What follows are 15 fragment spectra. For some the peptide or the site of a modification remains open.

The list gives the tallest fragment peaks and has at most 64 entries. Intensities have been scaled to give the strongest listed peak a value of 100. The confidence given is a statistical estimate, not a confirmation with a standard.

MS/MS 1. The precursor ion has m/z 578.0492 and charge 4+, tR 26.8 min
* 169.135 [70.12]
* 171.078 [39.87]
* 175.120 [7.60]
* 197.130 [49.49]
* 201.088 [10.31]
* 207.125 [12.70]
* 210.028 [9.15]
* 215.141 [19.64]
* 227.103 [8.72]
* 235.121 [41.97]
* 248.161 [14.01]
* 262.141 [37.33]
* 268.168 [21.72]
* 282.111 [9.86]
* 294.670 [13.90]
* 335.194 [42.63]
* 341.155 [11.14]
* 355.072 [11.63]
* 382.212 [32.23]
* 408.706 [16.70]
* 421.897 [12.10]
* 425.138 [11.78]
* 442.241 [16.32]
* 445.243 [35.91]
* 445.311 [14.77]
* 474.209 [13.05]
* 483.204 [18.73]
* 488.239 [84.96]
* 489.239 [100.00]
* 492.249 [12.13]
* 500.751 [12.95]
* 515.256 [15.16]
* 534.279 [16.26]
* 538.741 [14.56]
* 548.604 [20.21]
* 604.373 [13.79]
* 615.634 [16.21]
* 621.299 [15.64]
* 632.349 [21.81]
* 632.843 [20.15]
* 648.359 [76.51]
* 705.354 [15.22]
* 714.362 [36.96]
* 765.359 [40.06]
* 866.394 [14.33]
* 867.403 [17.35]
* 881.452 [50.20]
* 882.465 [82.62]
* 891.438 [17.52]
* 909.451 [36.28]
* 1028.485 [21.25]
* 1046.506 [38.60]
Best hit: (+42.01)-EQDQRPLHPVANPHAEISTK
How sure: unlikely
Other possibilities: -
Observed mass: 2308.168 Da
Peak annotations: y2 = 248.16; int PVA = 268.17; b2-18 = 282.11; y3 = 335.19; b5-18^2 = 341.16; int PVAN = 382.21; y12^3 = 421.90; y10^2 = 534.28; b16^3 = 621.30; y12^2 = 632.35; y6 = 648.36; b12-18^2 = 705.35; b12^2 = 714.36; a7 = 881.45; y8 = 882.47; b7-18 = 891.44; b7 = 909.45; b8-18 = 1028.49; b8 = 1046.51

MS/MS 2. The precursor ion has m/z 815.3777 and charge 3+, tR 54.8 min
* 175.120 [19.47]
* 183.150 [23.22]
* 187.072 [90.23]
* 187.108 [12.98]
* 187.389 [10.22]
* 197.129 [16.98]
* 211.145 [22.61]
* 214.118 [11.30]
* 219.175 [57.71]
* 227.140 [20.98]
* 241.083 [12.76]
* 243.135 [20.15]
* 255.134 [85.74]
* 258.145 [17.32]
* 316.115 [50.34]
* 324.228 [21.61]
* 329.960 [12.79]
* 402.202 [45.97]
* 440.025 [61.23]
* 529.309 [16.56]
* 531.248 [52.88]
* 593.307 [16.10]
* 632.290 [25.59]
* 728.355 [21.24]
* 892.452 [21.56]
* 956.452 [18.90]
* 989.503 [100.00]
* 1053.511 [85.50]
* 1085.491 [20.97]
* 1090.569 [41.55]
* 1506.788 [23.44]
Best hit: (+26.02)-VEFETSEEVDVTPTFDTM(+15.99)GLR
How sure: possible
Other possibilities: -
Observed mass: 2443.111 Da
Peak annotations: y1 = 175.12; a2 = 227.14; b2 = 255.13; b3 = 402.20; y5-64 = 529.31; b4 = 531.25; y5 = 593.31; b5 = 632.29; y8-64 = 892.45; y8 = 956.45; y9-64 = 989.50; y9 = 1053.51

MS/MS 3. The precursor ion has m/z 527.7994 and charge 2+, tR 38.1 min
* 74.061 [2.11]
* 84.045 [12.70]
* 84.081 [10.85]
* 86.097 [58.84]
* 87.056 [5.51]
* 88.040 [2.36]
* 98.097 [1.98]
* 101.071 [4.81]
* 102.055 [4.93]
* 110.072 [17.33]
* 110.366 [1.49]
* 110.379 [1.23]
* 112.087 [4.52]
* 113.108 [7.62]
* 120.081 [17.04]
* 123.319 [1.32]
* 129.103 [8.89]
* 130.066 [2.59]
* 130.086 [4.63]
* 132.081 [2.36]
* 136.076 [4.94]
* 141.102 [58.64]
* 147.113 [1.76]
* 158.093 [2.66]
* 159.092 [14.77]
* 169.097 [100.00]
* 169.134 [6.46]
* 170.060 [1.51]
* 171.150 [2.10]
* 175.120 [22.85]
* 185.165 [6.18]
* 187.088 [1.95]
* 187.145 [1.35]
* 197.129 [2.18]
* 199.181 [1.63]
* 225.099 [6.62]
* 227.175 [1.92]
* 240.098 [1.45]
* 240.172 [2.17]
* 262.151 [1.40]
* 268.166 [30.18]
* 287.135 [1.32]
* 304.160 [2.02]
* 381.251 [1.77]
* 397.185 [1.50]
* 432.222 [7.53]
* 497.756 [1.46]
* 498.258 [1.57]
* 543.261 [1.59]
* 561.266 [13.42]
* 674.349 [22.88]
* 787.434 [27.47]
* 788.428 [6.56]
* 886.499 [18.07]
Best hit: (+26.02)-AAVLLEQER
How sure: probable
Other possibilities: -
Monoisotopic mass: 1053.5819 Da; Cleavages seen: 7 of 8; Observed mass: 1053.584 Da
Peak annotations: E-18 immonium = 84.05; L/I immonium = 86.10; Q immonium = 101.07; E immonium = 102.06; R-17 immonium = 112.09; a2 = 141.10; y1-17 = 158.09; b2 = 169.10; y1 = 175.12; int LL-28 = 199.18; int LL = 227.18; a3 = 240.17; b3 = 268.17; y2-17 = 287.14; y2 = 304.16; b4 = 381.25; y3 = 432.22; y4 = 561.27; y5 = 674.35; y6 = 787.43; y7 = 886.50

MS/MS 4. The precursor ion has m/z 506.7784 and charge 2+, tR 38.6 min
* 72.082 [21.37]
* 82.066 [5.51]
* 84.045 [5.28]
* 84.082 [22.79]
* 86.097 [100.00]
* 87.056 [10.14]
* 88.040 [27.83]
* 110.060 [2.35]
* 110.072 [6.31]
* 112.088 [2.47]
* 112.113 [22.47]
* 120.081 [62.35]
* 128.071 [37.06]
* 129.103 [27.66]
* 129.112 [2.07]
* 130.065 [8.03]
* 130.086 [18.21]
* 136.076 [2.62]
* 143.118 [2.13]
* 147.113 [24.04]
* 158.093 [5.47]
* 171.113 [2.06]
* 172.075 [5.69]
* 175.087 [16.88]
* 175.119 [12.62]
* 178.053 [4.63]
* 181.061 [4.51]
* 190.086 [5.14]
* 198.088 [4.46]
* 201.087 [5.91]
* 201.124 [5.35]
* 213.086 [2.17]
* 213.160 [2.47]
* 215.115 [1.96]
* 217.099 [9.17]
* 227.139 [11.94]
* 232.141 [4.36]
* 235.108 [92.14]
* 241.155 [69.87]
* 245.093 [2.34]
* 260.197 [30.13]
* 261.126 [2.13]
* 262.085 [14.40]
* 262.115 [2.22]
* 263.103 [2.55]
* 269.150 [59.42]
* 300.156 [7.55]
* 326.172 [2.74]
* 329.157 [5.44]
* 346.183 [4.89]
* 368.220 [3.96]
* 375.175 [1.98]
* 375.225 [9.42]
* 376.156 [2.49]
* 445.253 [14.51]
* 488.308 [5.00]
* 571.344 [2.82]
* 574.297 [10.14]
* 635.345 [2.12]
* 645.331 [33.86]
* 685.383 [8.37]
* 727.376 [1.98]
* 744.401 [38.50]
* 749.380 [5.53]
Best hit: (+26.02)-LEVAEVNGR
How sure: probable
Other possibilities: -
Monoisotopic mass: 1011.5349 Da; Cleavages seen: 7 of 8; Observed mass: 1011.542 Da
Peak annotations: V immonium = 72.08; E-18 immonium = 84.05; L/I immonium = 86.10; N immonium = 87.06; R-17 immonium = 112.09; a1 = 112.11; int VA-28 = 143.12; y1-17 = 158.09; int VA = 171.11; y1 = 175.12; int AE = 201.09; y2-17 = 215.12; y2 = 232.14; a2 = 241.16; b2 = 269.15; int EVA = 300.16; y3-17 = 329.16; y3 = 346.18; b3 = 368.22; y4 = 445.25; y5 = 574.30; y6 = 645.33; y7-17 = 727.38; y7 = 744.40

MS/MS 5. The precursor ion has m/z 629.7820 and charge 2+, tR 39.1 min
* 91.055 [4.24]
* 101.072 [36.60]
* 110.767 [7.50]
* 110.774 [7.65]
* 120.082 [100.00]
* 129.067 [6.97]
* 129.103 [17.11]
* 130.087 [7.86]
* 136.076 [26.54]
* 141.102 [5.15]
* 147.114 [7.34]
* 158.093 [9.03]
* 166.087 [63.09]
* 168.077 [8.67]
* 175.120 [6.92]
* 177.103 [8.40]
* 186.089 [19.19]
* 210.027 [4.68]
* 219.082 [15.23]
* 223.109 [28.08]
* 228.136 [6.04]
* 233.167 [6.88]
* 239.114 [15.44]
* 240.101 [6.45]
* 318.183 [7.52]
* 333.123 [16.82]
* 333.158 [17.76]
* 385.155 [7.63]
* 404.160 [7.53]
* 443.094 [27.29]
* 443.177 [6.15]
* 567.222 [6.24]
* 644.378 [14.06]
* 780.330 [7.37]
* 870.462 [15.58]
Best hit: NAM(+15.99)AYNVQQGF
How sure: confident
Other possibilities: -
Chemical formula: C54H79N15O18S; Monoisotopic mass: 1257.5448 Da; Cleavages seen: 7 of 10; Observed mass: 1257.549 Da
Peak annotations: Q immonium = 101.07; F immonium = 120.08; Y immonium = 136.08; a2 = 158.09; y1 = 166.09; b2-18 = 168.08; b2 = 186.09; int AM(+15.99) = 219.08; y2 = 223.11; int VQ = 228.14; b3 = 333.12; y3-18 = 333.16; b4 = 404.16; b5 = 567.22; b7 = 780.33

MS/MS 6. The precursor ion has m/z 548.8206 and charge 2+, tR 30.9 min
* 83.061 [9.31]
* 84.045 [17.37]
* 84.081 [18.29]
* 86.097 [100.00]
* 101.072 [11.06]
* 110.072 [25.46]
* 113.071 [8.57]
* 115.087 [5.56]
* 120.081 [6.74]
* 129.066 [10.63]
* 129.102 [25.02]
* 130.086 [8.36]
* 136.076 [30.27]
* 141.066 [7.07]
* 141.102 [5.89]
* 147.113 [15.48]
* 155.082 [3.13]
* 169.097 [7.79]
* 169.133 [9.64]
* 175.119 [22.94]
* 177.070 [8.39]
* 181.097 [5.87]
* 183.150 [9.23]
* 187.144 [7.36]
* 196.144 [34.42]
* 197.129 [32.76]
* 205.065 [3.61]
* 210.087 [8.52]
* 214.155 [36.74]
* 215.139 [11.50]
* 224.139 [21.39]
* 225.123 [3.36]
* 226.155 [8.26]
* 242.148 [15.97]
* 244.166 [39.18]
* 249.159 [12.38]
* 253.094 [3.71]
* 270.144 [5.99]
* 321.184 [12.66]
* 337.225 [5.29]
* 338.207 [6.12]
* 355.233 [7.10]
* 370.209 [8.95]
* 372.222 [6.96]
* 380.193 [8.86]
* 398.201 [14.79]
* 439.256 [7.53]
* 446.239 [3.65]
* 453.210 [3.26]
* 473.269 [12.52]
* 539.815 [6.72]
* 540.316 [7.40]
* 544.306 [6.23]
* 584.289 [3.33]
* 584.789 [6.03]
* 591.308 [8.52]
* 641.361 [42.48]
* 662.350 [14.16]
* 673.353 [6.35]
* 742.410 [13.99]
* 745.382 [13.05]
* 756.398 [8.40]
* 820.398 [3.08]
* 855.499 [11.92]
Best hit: QLLTPATGAPK
How sure: confident
Other possibilities: -
Chemical formula: C49H85N13O15; Monoisotopic mass: 1095.6288 Da; Cleavages seen: 8 of 10; Observed mass: 1095.627 Da
Peak annotations: Q-17 immonium = 84.05; K-17 immonium = 84.08; L/I immonium = 86.10; a1 = 101.07; int GA = 129.07; y1-18 = 129.10; y1-17 = 130.09; int PA-28 = 141.10; y1 = 147.11; int PA = 169.10; int LT-28 = 187.14; int LT-18 = 197.13; a2 = 214.16; int LT = 215.14; b2-18 = 224.14; b2-17 = 225.12; y2-18 = 226.16; b2 = 242.15; y2 = 244.17; int TPA = 270.14; y7^2 = 321.18; b3-18 = 337.23; b3-17 = 338.21; b3 = 355.23; y4 = 372.22; int PATGA = 398.20; b4-17 = 439.26; y5 = 473.27; parent-18^2 = 539.82; parent-17^2 = 540.32; y6 = 544.31; y7 = 641.36; y8 = 742.41; y9 = 855.50

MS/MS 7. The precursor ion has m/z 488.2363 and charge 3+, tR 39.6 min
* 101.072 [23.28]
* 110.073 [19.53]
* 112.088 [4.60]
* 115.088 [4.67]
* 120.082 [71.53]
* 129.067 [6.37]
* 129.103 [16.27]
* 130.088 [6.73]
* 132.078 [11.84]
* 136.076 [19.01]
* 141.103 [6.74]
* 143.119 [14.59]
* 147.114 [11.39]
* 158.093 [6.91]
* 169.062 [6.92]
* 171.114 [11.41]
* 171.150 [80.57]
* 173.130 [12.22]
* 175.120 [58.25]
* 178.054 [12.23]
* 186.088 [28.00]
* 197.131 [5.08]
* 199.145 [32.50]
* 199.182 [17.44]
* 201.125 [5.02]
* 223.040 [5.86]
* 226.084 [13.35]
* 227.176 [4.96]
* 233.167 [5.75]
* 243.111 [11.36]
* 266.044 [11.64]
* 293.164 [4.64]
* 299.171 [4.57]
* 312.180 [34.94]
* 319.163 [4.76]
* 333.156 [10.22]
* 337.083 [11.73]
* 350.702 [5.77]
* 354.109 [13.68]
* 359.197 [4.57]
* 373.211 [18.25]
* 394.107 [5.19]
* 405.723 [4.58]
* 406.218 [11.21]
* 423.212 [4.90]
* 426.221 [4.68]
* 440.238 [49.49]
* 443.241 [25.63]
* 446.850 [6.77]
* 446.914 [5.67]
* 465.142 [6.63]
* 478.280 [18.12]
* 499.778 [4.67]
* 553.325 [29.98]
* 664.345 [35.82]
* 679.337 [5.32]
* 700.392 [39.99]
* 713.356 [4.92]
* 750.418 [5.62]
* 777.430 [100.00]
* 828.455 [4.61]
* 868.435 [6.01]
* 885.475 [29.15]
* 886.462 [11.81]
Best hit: AC(+47.98)NQLGQFLQHR
How sure: probable
Other possibilities: -
Chemical formula: C60H95N21O20S; Monoisotopic mass: 1461.6783 Da; Cleavages seen: 10 of 11; Observed mass: 1461.687 Da
Peak annotations: Q immonium = 101.07; H immonium = 110.07; R-17 immonium = 112.09; F immonium = 120.08; y1-17 = 158.09; y1 = 175.12; b2 = 223.04; int QLG = 299.17; y2 = 312.18; int GQF = 333.16; b3 = 337.08; y5^2 = 350.70; int C(+47.98)NQ = 394.11; y6-17^2 = 406.22; y3-17 = 423.21; y3 = 440.24; y7^2 = 443.24; b4 = 465.14; y8^2 = 499.78; y4 = 553.33; y5 = 700.39; y6 = 828.46; y7 = 885.48

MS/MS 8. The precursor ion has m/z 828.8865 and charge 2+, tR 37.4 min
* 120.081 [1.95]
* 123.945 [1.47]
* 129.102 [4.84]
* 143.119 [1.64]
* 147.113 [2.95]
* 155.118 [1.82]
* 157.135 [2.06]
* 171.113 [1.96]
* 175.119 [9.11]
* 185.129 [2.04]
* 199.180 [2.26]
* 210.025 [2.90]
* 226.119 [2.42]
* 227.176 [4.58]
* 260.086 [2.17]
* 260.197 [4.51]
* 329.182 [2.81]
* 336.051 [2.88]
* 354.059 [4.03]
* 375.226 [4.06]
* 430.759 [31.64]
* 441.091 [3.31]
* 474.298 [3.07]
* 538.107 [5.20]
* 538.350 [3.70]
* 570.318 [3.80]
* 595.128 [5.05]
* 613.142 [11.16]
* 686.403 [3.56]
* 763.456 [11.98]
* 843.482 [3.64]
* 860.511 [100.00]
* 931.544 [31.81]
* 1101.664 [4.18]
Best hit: C(+47.98)SDSDGLAPPQHLIR
How sure: probable
Other possibilities: -
Chemical formula: C67H109N21O26S; Monoisotopic mass: 1655.7573 Da; Cleavages seen: 9 of 14; Observed mass: 1655.758 Da
Peak annotations: int GL-28 = 143.12; int LA-28 = 157.14; int GL = 171.11; y1 = 175.12; int LA = 185.13; int LI-28 = 199.18; int PQ = 226.12; int LI = 227.18; int SDG = 260.09; b3-18 = 336.05; b3 = 354.06; y7^2 = 430.76; b4 = 441.09; b5-18 = 538.11; y4 = 538.35; b6-18 = 595.13; b6 = 613.14; int PPQHLI = 686.40; y6 = 763.46; y7-17 = 843.48; y7 = 860.51; y8 = 931.54; y10 = 1101.66

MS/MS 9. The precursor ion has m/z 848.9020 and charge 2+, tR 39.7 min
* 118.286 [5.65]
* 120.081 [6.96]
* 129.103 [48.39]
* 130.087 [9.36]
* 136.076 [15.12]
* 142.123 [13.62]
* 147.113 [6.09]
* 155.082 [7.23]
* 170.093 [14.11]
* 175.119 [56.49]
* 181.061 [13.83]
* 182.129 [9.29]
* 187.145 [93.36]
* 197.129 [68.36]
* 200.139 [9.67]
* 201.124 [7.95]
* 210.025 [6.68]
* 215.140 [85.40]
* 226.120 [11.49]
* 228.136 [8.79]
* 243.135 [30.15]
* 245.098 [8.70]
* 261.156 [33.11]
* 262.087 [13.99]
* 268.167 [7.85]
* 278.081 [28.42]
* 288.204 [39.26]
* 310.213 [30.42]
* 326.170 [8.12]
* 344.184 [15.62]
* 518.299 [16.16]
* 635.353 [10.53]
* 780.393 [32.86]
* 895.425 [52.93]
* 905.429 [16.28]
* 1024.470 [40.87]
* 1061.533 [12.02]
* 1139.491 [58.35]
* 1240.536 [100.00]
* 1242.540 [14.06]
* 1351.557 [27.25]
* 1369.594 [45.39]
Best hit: ITLETDEDM(+31.99)VTEIR
How sure: probable
Other possibilities: -
Chemical formula: C69H117N17O30S; Monoisotopic mass: 1695.7873 Da; Cleavages seen: 10 of 13; Observed mass: 1695.789 Da
Peak annotations: y1 = 175.12; a2 = 187.15; b2-18 = 197.13; int VT = 201.12; b2 = 215.14; int LE = 243.14; y2 = 288.20; b3-18 = 310.21; int TLE-18 = 326.17; int TLE = 344.18; y4 = 518.30; y6 = 780.39; y7 = 895.43; y8 = 1024.47; y9 = 1139.49; y10 = 1240.54; y11-18 = 1351.56; y11 = 1369.59

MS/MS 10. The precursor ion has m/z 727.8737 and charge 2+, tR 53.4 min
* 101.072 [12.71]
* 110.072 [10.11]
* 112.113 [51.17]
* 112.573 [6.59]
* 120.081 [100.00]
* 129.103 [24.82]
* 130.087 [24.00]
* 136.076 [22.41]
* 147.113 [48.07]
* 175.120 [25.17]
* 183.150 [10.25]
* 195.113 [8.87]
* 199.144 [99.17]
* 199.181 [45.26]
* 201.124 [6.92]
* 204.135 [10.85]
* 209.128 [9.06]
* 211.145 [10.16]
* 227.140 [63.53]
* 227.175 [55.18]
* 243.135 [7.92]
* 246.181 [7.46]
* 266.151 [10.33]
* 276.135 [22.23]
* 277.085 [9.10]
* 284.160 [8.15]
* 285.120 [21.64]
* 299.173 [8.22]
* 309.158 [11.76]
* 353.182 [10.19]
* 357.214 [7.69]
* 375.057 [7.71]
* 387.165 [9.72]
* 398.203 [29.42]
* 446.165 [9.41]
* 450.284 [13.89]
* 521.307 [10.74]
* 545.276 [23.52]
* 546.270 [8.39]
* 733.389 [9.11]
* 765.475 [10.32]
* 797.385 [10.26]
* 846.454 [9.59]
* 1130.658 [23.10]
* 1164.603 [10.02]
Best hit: (+26.02)-ISGNFLM(+15.99)EFQVK
How sure: probable
Other possibilities: -
Monoisotopic mass: 1453.7275 Da; Cleavages seen: 8 of 11; Observed mass: 1453.733 Da
Peak annotations: Q immonium = 101.07; a1 = 112.11; F immonium = 120.08; y1-18 = 129.10; y1-17 = 130.09; y1 = 147.11; a2 = 199.14; b2-18 = 209.13; b2 = 227.14; y2 = 246.18; b3-18 = 266.15; int FQ = 276.14; int M(+15.99)E = 277.09; b3 = 284.16; y3-17 = 357.21; b4 = 398.20; y4 = 521.31; b5 = 545.28; y6-64 = 733.39; y6 = 797.39; y10-64 = 1164.60

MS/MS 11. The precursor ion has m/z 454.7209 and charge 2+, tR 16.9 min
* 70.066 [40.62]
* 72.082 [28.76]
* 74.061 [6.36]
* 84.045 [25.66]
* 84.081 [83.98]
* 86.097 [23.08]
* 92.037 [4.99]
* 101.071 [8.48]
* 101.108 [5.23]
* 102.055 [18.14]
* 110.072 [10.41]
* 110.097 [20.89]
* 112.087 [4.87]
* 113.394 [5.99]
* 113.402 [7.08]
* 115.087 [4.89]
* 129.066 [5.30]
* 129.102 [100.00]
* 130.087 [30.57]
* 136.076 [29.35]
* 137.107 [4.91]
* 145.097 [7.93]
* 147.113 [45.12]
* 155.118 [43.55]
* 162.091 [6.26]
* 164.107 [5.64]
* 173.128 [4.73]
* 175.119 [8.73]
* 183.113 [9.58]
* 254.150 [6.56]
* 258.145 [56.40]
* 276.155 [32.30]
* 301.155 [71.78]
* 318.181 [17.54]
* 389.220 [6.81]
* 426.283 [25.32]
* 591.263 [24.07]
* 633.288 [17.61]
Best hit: (+26.02)-YKAEDEK
How sure: probable
Other possibilities: -
Monoisotopic mass: 907.4287 Da; Cleavages seen: 4 of 6; Observed mass: 907.427 Da
Peak annotations: E-18 immonium = 84.05; K-17 immonium = 84.08; K immonium = 101.11; E immonium = 102.06; y1-18 = 129.10; y1-17 = 130.09; Y immonium = 136.08; y1 = 147.11; a1 = 162.09; y2-18 = 258.15; y2 = 276.16; b2-17 = 301.16; b2 = 318.18; b3 = 389.22; y5 = 591.26; b5 = 633.29

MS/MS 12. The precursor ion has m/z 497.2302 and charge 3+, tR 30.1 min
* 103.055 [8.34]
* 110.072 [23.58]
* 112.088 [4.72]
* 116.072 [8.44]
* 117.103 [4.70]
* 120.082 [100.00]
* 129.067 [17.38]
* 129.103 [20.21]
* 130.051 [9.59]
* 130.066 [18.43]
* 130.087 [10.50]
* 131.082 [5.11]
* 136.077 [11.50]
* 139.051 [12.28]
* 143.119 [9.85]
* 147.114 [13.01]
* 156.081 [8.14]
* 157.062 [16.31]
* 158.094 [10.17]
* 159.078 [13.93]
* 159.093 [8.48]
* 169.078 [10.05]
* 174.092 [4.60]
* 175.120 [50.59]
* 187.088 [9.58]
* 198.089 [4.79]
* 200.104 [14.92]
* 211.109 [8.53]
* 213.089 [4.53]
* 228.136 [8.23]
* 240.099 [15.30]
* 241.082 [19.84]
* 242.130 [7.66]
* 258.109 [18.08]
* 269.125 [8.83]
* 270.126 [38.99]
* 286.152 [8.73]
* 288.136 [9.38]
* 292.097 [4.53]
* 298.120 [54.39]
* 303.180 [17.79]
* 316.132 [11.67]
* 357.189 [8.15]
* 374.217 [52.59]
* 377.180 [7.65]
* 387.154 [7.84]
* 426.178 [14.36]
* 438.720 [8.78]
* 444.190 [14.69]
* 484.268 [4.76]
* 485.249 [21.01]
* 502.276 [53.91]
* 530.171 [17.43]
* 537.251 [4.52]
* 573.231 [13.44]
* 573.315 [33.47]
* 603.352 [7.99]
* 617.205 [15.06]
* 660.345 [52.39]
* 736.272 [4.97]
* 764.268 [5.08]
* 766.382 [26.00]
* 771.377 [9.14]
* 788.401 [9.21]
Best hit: (+42.01)-SWQEEQSAQAQR
How sure: probable
Other possibilities: -
Chemical formula: C61H92N20O24; Monoisotopic mass: 1488.6593 Da; Cleavages seen: 11 of 11; Observed mass: 1488.669 Da
Peak annotations: R-17 immonium = 112.09; b1 = 130.05; int SA-28 = 131.08; y1-17 = 158.09; int SA = 159.08; W immonium = 159.09; y1 = 175.12; int AQ = 200.10; int QE-18 = 240.10; int QE = 258.11; y2-17 = 286.15; a2 = 288.14; b2-18 = 298.12; y2 = 303.18; b2 = 316.13; y3-17 = 357.19; y3 = 374.22; int QEE = 387.15; b3-18 = 426.18; b3 = 444.19; y4-18 = 484.27; y4-17 = 485.25; y4 = 502.28; b4 = 573.23; y5 = 573.32; y6 = 660.35; y7-17 = 771.38; y7 = 788.40

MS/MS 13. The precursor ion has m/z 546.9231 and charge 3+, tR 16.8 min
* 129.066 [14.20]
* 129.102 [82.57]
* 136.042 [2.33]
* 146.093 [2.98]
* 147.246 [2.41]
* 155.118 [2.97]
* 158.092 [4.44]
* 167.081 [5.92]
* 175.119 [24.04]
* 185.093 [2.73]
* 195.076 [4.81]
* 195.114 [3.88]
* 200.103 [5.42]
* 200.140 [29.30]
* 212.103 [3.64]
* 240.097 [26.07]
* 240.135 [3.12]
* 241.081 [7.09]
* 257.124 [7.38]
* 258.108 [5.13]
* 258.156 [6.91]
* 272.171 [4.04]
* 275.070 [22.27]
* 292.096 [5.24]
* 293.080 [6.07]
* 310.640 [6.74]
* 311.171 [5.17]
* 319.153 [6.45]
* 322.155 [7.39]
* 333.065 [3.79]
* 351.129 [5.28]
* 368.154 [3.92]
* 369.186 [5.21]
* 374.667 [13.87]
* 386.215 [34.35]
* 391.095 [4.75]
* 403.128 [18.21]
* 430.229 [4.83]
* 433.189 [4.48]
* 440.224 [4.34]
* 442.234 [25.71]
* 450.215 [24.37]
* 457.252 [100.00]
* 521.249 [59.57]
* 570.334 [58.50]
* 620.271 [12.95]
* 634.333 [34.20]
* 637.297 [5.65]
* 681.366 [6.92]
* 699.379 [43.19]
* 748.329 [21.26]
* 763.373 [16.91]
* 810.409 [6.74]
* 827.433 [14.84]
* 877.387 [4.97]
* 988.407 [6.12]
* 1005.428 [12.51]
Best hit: AKEM(+31.99)QQQELAQM(+15.99)R
How sure: probable
Other possibilities: -
Chemical formula: C64H111N21O25S2; Monoisotopic mass: 1637.7501 Da; Cleavages seen: 9 of 12; Observed mass: 1637.747 Da
Peak annotations: y1-17 = 158.09; y1 = 175.12; b2 = 200.14; y2-64 = 258.16; b5^2 = 310.64; b3-18 = 311.17; y2 = 322.16; b6^2 = 374.67; y3-64 = 386.22; y3-17 = 433.19; y3 = 450.22; y4-64 = 457.25; y4 = 521.25; y5-64 = 570.33; b5 = 620.27; y5 = 634.33; y6-64 = 699.38; b6 = 748.33; y6 = 763.37; y7-64 = 827.43; b8-17 = 988.41; b8 = 1005.43

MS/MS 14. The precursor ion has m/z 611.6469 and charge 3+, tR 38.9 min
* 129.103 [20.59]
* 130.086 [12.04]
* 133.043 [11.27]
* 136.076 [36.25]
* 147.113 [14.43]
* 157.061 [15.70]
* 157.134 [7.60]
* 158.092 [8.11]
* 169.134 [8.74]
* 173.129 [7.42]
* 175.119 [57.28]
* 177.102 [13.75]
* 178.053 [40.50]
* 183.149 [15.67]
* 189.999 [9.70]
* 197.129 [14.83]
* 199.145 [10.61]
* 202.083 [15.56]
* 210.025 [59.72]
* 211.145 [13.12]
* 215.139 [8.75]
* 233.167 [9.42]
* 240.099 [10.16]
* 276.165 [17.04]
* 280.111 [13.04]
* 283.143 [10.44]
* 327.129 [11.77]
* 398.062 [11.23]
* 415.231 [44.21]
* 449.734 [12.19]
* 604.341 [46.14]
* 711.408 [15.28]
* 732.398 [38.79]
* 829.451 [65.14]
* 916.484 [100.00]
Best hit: SN(+0.98)SGPLM(+15.99)LVSPQQTVTR selected as M+1
How sure: possible
Other possibilities: SNSGPLM(+15.99)LVSPQQTVTR selected as M+2 [possible]
Either deamidation, or the instrument picked a heavier isotope.
Observed mass: 1831.919 Da (M+1 peak)
Peak annotations for the first candidate: y1-17 = 158.09; y1 = 175.12; int PL-28 = 183.15; int PL = 211.15; y2 = 276.17; y7^2 = 415.23; y5 = 604.34; y6 = 732.40; y7 = 829.45; y8 = 916.48

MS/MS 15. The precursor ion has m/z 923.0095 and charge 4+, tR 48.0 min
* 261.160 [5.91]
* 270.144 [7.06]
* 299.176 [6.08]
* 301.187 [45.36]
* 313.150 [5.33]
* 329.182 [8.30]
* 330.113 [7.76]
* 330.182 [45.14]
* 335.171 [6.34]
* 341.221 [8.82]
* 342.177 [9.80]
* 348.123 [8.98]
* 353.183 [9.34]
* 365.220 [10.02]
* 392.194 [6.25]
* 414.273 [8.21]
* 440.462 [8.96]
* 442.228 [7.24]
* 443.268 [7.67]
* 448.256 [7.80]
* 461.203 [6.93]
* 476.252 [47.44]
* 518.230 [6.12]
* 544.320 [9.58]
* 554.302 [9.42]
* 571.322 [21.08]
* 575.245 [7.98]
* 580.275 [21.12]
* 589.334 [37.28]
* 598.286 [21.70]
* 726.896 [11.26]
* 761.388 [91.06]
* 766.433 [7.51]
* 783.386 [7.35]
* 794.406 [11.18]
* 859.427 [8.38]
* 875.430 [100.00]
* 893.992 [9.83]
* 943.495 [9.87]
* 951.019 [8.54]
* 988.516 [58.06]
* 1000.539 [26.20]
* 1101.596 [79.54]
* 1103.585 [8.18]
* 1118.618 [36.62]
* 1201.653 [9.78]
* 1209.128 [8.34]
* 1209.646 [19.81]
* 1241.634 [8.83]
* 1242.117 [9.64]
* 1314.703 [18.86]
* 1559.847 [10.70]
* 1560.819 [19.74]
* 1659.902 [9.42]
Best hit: FTVQIPPSQSTPVKPVPATTAVQNVLINP(+15.99)SM(+15.99)IGPK
How sure: possible
Other possibilities: -
Observed mass: 3688.009 Da
Peak annotations: int PAT = 270.14; y3 = 301.19; int PSQ = 313.15; int TVQ = 329.18; int P(+15.99)SM(+15.99)-18 = 330.11; b3-18 = 330.18; int VQI = 341.22; int VQN = 342.18; int P(+15.99)SM(+15.99) = 348.12; int PVPA = 365.22; y4 = 414.27; int PATTA = 442.23; a4 = 448.26; b4 = 476.25; int P(+15.99)SM(+15.99)IG = 518.23; b5-18 = 571.32; b5 = 589.33; int PPSQST = 598.29; y7 = 761.39; y8 = 875.43; b17-17^2 = 893.99; y18^2 = 943.50; y9 = 988.52; y10 = 1101.60; y12 = 1314.70

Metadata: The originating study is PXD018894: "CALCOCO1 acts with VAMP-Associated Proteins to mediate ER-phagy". The sample was taken from Homo sapiens. Sample details: strain: Flp-In T-REx HEK293; material: cell lysate; genotype: stable expression of EGFP-CALCOCO1; treatment: bait: EGFP-CALCOCO1; extract: GFP immunoprecipitate. Proteolysis was carried out with trypsin. The fragmentation method was HCD, and the measurements were made on Q Exactive.